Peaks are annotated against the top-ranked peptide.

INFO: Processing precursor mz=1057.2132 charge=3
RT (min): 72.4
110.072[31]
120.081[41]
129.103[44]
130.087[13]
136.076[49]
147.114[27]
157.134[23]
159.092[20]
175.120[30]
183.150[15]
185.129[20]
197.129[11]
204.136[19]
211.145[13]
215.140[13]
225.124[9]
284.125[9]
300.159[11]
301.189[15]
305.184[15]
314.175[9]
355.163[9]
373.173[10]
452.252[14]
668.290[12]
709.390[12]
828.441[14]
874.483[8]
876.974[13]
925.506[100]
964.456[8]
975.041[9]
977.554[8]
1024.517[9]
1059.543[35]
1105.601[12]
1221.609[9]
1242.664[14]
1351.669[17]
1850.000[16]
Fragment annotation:
ion	m/z
y17^2	925.51
imm Y	136.08
imm F	120.08
imm H	110.07
y1	175.12
LA-28 internal	157.13
LA internal	185.13
imm W	159.09
y17	1850.00
y10	1242.66
y15^2	828.44
y16^2	876.97
y9	1105.60
VP internal	197.13
y18^2	975.04
b20-17^2	1024.52
y8	977.55
Sequence: WGSTAFNNMLVVPPGSGIVHQVNLEYLAR
Conf.: fairly confident, 90%
Competing matches: none close
Mods: none
Elemental formula: C144H221N39O40S
Calculated monoisotopic mass: 3168.6179 Da
Precursor mass error: -0.0 ppm
Bonds covered: 8 of 28
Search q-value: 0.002
Neutral mass: 3168.618 Da

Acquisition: Proteolysis was carried out with trypsin. Fragmented using HCD.